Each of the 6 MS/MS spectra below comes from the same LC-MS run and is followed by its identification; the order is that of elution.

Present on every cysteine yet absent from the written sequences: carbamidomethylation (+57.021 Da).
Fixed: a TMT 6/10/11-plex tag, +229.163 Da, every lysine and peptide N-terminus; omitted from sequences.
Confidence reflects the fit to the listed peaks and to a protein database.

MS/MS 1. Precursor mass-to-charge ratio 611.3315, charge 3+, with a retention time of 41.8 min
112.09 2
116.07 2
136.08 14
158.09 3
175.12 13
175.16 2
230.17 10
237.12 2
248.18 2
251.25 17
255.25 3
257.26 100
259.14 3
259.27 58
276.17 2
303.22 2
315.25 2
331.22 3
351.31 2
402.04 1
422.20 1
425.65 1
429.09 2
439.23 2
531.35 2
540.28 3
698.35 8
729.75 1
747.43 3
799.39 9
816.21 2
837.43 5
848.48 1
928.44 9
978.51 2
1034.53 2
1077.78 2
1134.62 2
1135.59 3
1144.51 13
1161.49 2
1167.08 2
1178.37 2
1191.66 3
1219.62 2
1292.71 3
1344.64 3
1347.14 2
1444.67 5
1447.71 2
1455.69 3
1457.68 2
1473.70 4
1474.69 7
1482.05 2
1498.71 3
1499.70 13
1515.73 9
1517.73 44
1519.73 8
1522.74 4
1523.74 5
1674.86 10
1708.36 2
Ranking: {"TKSEETGTTYTR": "firm, 99%"}
Fragment matches: 175.12 is y1 | 276.17 is y2 | 439.23 is y3 | 540.28 is y4 | 698.35 is y6 | 799.39 is y7 | 928.44 is y8 | 1144.51 is y10 | 331.22 is b1 | 1191.66 is b7 | 1292.71 is b8 | 158.09 is y1-NH3 | 259.14 is y2-NH3 | 422.20 is y3-NH3 | 303.22 is a1 | 112.09 is imm. R-NH3 | 136.08 is imm. Y | 230.17 is cleaved tag

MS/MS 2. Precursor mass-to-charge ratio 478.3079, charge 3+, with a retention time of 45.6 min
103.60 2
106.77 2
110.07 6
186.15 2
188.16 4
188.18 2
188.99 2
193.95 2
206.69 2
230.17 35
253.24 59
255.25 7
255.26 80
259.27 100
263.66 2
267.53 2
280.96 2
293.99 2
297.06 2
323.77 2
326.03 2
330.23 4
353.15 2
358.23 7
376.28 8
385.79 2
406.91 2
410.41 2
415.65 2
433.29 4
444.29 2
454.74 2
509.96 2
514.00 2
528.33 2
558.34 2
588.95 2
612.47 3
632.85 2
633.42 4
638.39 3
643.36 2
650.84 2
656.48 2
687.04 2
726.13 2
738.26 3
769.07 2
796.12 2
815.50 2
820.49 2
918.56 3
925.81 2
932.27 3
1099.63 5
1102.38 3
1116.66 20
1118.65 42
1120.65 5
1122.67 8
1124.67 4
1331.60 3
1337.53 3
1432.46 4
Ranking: {"QVADKGK": "good, 90%"}
Fragment matches: 376.28 is y1 | 433.29 is y2 | 358.23 is b1 | 528.33 is b3 | 643.36 is b4 | 444.29 is y4-H2O(2+) | 330.23 is a1 | 230.17 is cleaved tag

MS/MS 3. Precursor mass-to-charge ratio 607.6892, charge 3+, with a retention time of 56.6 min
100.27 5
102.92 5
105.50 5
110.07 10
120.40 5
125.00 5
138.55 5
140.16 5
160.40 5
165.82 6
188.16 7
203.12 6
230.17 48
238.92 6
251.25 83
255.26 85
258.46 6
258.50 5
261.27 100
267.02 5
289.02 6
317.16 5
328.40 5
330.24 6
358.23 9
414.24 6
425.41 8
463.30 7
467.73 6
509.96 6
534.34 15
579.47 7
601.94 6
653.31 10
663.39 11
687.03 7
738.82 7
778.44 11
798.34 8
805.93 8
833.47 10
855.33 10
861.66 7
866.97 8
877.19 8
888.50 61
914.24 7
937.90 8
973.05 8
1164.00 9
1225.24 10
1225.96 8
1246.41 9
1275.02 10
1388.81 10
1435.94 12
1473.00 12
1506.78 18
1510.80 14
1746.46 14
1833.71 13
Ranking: {"QSMKPQEASK": "good, 90%"}
Fragment matches: 463.30 is y2 | 534.34 is y3 | 663.39 is y4 | 888.50 is y6 | 358.23 is b1 | 330.24 is a1 | 230.17 is cleaved tag

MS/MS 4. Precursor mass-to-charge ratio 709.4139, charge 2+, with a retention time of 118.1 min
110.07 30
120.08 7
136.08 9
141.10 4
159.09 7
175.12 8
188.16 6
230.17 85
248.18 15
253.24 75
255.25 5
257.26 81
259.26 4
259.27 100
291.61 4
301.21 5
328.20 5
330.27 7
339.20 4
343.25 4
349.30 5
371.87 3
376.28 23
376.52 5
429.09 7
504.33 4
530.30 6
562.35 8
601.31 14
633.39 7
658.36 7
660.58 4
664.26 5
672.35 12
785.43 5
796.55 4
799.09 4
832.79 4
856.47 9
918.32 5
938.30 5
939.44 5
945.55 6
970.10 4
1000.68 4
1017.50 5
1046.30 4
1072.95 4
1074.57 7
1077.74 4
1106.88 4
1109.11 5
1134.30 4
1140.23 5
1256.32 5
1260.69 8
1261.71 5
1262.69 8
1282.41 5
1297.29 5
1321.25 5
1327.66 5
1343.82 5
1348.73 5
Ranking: {"ANADALAWK": "good, 90%"}
Fragment matches: 376.28 is y1 | 562.35 is y2 | 633.39 is y3 | 301.21 is b1 | 601.31 is b4 | 672.35 is b5 | 785.43 is b6 | 856.47 is b7 | 159.09 is imm. W | 230.17 is cleaved tag

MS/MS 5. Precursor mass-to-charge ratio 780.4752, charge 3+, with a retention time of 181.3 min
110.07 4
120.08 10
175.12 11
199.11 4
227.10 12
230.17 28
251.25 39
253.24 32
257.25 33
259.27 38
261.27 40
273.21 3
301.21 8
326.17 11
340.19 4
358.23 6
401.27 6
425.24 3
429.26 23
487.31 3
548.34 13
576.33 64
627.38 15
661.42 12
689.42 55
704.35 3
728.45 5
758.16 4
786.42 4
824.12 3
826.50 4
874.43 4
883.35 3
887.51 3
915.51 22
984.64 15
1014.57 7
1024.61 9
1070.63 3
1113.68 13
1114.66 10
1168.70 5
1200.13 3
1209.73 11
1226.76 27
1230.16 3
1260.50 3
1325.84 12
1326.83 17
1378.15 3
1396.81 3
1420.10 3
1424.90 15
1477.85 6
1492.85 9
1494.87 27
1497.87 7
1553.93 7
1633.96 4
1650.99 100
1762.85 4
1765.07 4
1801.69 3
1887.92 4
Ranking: {"AGAFIPEVVLEKPELIR": "firm, 99%"}
Fragment matches: 175.12 is y1 | 627.38 is y5 | 984.64 is y6 | 1113.68 is y7 | 1226.76 is y8 | 1325.84 is y9 | 1424.90 is y10 | 1553.93 is y11 | 1650.99 is y12 | 301.21 is b1 | 358.23 is b2 | 429.26 is b3 | 576.33 is b4 | 689.42 is b5 | 915.51 is b7 | 1014.57 is b8 | 548.34 is y7-H2O(2+) | 1209.73 is y8-NH3 | 1633.96 is y12-NH3 | 273.21 is a1 | 401.27 is a3 | 661.42 is a5 | 887.51 is a7 | 199.11 is internal-PE-CO | 227.10 is internal-PE | 326.17 is internal-PEV | 340.19 is internal-IPE | 425.24 is internal-PEVV | 487.31 is internal-EK | 120.08 is imm. F | 230.17 is cleaved tag | 1326.83 is y9 isotope

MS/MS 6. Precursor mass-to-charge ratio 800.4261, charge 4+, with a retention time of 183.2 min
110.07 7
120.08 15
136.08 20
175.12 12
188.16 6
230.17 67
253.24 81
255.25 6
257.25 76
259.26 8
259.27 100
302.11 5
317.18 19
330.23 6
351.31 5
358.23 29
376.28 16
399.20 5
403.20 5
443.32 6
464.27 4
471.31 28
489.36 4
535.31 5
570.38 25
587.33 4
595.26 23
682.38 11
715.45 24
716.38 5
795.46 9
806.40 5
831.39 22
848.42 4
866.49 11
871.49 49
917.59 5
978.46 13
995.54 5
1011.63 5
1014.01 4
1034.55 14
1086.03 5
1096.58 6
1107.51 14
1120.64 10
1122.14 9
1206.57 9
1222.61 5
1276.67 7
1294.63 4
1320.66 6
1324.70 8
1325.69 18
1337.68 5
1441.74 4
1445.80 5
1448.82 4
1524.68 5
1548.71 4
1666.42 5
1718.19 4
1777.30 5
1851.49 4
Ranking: {"QIVWDYIEKNDLVEFPRPCYR": "good, 90%"}
Fragment matches: 175.12 is y1 | 595.26 is y4 | 848.42 is y6 | 358.23 is b1 | 471.31 is b2 | 570.38 is b3 | 871.49 is b5 | 1034.55 is b6 | 1276.67 is b8 | 831.39 is y6-NH3 | 978.46 is y7-NH3 | 1107.51 is y8-NH3 | 1206.57 is y9-NH3 | 1548.71 is y12-NH3 | 330.23 is a1 | 443.32 is a2 | 587.33 is internal-KND | 716.38 is internal-EKND | 120.08 is imm. F | 136.08 is imm. Y | 230.17 is cleaved tag

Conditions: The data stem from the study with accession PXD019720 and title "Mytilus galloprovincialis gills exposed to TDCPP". organism=Mytilus galloprovincialis. Proteins were proteolysed with trypsin. The instrument in this experiment was LTQ Orbitrap Elite.